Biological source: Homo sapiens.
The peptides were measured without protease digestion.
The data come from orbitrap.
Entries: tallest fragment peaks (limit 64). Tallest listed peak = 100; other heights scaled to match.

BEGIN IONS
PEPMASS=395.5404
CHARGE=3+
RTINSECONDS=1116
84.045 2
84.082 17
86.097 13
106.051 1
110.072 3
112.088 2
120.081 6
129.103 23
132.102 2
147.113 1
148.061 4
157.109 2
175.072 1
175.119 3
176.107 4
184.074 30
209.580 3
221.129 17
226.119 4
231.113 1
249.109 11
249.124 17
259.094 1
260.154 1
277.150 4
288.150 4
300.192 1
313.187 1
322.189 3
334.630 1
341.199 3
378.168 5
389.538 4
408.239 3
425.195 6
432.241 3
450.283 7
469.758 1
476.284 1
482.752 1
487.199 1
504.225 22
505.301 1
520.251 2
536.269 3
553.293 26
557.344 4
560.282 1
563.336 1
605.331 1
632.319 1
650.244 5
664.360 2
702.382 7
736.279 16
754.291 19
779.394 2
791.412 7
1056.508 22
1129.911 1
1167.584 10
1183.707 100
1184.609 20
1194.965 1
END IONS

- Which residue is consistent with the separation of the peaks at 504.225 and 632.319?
  Peak-to-peak difference 128.094; matches lysine (K), residue mass 128.095.

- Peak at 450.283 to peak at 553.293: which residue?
  Difference 103.010, in line with cysteine (C) (residue mass 103.009).

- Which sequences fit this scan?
  RMTDKCFRK
Reliability: 99%
Alternatives: none

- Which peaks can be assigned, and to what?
  - 147.113: y1+
- 450.283: y3+
- 553.293: y4+
- 277.150: y4++
- 341.199: y5++
- 288.150: b2+
- 504.225: b4+
- 632.319: b5+
- 129.103: y1-H2O+
- 536.269: y4-NH3+
- 664.360: y5-NH3+
- 779.394: y6-NH3+
- 487.199: b4-NH3+
- 260.154: a2+
- 389.538: precursor-H2O+++
- 1184.609: precursor+
- 84.082: immonium K-NH3
- 112.088: immonium R-NH3
- 120.081: immonium F

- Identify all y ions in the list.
  y1, y3, y4 and y5.

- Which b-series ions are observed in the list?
  b2, b4 and b5.

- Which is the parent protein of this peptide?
  Mitochondrial import inner membrane translocase subunit Tim13 (TIMM13, Q9Y5L4), residues 41 to 49.